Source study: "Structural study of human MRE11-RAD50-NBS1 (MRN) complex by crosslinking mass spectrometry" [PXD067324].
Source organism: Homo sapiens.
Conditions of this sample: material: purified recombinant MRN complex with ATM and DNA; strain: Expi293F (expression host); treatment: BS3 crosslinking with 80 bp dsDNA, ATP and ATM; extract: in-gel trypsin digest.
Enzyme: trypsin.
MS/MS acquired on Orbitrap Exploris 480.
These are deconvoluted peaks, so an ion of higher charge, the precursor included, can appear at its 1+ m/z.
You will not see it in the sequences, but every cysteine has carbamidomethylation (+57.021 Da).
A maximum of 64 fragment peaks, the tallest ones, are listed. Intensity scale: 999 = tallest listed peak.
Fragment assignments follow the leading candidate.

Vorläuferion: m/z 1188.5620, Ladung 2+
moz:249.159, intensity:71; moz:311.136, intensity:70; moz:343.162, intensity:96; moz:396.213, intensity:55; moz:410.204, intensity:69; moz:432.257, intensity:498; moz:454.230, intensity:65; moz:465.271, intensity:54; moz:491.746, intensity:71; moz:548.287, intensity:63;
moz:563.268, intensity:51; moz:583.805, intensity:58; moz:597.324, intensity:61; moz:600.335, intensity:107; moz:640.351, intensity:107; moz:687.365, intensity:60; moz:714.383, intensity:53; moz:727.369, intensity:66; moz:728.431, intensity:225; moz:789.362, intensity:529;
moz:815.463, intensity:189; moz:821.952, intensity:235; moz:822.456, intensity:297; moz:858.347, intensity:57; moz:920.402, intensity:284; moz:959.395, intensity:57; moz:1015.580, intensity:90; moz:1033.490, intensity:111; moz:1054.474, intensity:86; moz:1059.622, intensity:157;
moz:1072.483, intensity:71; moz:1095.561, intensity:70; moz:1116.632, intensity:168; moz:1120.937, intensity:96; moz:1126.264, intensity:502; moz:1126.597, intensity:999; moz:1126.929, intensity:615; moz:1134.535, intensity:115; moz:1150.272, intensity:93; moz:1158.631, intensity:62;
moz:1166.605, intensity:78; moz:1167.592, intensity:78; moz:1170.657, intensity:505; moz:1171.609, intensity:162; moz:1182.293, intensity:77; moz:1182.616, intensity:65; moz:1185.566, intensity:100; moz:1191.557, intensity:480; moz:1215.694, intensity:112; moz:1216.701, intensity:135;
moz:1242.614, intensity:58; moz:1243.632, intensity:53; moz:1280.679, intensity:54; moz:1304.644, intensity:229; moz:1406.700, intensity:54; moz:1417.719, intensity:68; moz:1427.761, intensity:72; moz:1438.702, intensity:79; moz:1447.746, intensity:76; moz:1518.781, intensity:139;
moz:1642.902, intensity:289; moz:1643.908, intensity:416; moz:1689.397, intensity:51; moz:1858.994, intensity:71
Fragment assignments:
mz,ion
343.162,b3+
563.268,y5+
789.362,y7+
858.347,b7+
920.402,y8+
959.395,b8+
1033.490,y9+
1054.474,b9-H2O+
1072.483,b9+
1134.535,y10+
1185.566,b10+
1191.557,y11+
1304.644,y12+
1417.719,y13+
1438.702,b13-H2O+
1518.781,y14+
First choice: NDIEEQETLLGTIMPEEESAK [firm, 99%]
Modifications: none | Molecular formula: C99H162N24O41S | Monoisotopic mass: 2375.1050 Da | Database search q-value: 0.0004 | From protein: DNA repair protein RAD50 (RAD50, Q92878) | Residues the ladder does not order: N1-I3, E4-E7, P15-E16, E17-K21